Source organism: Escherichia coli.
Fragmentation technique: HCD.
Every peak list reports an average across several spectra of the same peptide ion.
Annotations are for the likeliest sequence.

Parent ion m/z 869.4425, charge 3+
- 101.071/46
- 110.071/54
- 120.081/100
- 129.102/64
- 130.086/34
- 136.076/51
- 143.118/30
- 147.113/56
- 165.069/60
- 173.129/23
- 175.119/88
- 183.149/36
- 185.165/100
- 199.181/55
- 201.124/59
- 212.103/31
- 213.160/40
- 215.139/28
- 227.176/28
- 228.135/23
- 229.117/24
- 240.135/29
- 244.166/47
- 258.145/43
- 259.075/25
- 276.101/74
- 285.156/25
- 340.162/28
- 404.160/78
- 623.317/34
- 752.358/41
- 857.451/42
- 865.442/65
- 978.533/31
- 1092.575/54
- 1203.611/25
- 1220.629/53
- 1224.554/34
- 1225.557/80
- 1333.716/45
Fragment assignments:
| m/z | ion |
|---|---|
| 120.081 | imm. F |
| 185.165 | a2 |
| 129.102 | y1-H2O |
| 147.113 | y1 |
| 110.071 | imm. H |
| 101.071 | imm. Q |
| 258.145 | y2-NH3 |
| 857.451 | y8 |
| 213.160 | b2 |
| 130.086 | y1-NH3 |
Suggested sequence: VINDNFGIIEGLM[+31.9898]TTVHATTATQK
Confidence: low